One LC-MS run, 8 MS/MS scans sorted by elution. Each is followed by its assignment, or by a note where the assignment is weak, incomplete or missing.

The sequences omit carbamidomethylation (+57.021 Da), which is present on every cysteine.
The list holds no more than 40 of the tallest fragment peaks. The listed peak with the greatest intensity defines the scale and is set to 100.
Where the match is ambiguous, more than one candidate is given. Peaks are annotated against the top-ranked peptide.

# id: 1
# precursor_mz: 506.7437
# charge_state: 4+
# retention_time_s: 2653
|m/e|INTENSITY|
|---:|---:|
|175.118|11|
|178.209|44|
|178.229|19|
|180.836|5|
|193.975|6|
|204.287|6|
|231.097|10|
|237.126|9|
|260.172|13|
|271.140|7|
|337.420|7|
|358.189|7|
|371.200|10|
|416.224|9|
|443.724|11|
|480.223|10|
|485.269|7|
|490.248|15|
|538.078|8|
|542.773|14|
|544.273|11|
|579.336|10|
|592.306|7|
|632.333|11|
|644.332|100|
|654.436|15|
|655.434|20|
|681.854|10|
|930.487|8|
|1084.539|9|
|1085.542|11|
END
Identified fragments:
| m/z | ion |
|---|---|
| 443.724 | y7^2+ |
| 1084.539 | y9 +PT |
| 542.773 | y9^2+ |
| 592.306 | y10^2+ +V |
| 544.273 | y13^3+ +FYH |
| 644.332 | y5-H2O |
| 237.126 | a2 |
| 1085.542 | y9 isotope |
Putative IDs:
#1 YTEFYHVPTHSDASK[+114.0429]K (low, 60%)
#2 YTEFYHVPTHSDASKK[+114.0429] (very low, 10%)
#3 another sequence or form (very low, 30%)
The site of the modification is ambiguous.

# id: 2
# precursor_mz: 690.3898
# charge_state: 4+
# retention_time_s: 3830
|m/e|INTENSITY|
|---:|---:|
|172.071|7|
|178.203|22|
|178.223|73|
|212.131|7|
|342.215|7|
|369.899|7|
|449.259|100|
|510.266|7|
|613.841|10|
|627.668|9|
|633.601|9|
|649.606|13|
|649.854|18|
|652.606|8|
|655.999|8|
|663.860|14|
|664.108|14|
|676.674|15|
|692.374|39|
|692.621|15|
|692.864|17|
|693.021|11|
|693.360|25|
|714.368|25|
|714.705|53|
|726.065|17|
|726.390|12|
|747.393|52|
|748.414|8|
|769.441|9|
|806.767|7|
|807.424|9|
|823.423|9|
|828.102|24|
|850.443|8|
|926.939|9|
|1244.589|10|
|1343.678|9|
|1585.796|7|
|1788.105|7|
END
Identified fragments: none
Putative IDs: not identified

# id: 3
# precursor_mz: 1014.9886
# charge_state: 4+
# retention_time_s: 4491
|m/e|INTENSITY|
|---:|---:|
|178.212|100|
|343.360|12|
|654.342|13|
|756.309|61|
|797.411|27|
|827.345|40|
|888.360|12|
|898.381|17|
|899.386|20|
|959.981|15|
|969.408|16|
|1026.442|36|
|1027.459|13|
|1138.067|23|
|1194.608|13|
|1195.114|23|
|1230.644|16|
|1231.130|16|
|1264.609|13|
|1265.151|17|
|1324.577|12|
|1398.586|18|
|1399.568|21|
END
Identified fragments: none
Putative IDs: no peptide assigned

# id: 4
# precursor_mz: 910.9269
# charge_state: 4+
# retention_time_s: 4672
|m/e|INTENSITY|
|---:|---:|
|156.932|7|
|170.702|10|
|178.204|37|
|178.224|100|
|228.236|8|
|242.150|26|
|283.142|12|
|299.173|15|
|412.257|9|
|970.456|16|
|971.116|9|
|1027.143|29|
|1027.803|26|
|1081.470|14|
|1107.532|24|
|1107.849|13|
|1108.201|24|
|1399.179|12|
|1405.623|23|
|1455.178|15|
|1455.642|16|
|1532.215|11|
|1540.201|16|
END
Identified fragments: none
Putative IDs: no confident match

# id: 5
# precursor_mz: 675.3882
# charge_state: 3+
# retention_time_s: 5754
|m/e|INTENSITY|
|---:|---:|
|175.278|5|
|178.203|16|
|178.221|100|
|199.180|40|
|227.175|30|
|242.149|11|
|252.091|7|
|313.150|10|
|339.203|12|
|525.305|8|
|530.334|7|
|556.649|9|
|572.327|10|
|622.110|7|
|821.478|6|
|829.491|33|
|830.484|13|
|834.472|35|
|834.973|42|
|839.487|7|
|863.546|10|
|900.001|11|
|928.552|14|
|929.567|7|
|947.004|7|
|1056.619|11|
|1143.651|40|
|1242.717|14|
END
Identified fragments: none
Putative IDs: no peptide assigned

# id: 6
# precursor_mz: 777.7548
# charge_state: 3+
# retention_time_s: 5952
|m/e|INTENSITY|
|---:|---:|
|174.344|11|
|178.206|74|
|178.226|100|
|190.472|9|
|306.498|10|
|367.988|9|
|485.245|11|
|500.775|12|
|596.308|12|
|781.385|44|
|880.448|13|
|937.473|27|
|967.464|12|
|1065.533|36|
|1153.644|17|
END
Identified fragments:
| m/z | ion |
|---|---|
| 781.385 | y7 |
| 880.448 | y8 +V |
| 596.308 | b5 |
Putative IDs:
#1 [-17.0265]-QRQSLRKMVIDIVLATDM[+15.9949]SK (low, 60%)
#2 another sequence or form (low, 40%)

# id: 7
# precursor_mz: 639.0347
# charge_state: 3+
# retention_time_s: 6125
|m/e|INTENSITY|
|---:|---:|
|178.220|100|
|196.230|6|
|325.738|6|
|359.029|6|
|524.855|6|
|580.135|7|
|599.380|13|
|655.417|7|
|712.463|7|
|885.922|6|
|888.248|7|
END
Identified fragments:
| m/z | ion |
|---|---|
| 599.380 | y5 |
| 712.463 | y6 +L |
Putative IDs:
#1 SSDFAVLK[+114.0429]QLLPLLEK (low, 60%)
#2 another sequence or form (low, 40%)

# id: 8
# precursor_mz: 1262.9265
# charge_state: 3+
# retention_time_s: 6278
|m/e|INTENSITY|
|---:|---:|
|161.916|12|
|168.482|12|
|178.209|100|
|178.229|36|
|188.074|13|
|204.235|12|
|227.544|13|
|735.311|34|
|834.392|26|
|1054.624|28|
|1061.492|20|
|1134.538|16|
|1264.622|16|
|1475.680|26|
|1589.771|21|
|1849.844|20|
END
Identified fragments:
| m/z | ion |
|---|---|
| 735.311 | y6 |
| 834.392 | y7 +V |
| 1061.492 | y9 +NL |
| 1475.680 | y13 |
Putative IDs:
#1 QK[+114.0429]QMGQEIGNELDEQNEIIDDLANLVENTDEK (low, 60%)
#2 another sequence or form (low, 40%)

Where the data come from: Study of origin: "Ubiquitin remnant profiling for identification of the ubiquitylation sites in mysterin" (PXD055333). Sample from Homo sapiens. Experimental condition: strain: HEK293T; material: cells; genotype: mysterin RING finger mutant (H4014N) overexpression; extract: K-ε-GG ubiquitin remnant peptide enrichment. Digestion protease: trypsin. Run on Orbitrap Fusion Lumos, fragmented with HCD.